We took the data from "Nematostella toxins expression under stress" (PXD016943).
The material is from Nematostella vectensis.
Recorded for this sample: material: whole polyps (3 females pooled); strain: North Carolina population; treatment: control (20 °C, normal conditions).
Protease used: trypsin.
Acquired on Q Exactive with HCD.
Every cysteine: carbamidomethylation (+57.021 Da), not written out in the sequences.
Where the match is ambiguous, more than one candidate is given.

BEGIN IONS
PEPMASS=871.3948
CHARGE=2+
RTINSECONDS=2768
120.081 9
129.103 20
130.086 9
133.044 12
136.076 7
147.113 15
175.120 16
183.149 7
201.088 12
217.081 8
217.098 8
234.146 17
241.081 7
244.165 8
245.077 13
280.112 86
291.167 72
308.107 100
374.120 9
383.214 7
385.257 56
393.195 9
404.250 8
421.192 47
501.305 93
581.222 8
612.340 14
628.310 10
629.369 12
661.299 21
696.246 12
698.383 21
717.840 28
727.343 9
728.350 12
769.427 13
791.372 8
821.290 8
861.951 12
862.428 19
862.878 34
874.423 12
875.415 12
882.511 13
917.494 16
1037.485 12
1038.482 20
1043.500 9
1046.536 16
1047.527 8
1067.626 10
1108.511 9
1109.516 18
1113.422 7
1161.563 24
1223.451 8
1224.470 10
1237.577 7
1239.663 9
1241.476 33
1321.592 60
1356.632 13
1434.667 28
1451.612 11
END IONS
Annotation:
immonium F	120.081
y1-H2O	129.103
y1-NH3	130.086
a1	133.044
y1	147.113
DE-CO internal	217.081
y2	234.146
DE internal	245.077
a2	280.112
y3	291.167
b2	308.107
a3	393.195
y4	404.250
b3	421.192
y5	501.305
b4	581.222
y6-NH3	612.340
y6	629.369
y11(2+)	661.299
b5	696.246
y12(2+)	717.840
y13(2+)	791.372
p-NH3(2+)	862.878
y8	917.494
y9	1046.536
b8	1113.422
y10	1161.563
b9-H2O	1223.451
b9-NH3	1224.470
b9	1241.476
y11	1321.592
y12	1434.667
b11	1451.612
Leading candidate: CFICDECKQPIGSK (very high, 99%)
Modifications: only the fixed ones
Molecular formula: C72H116N20O24S3
Error: +6.7 ppm
Observed mass: 1740.775 Da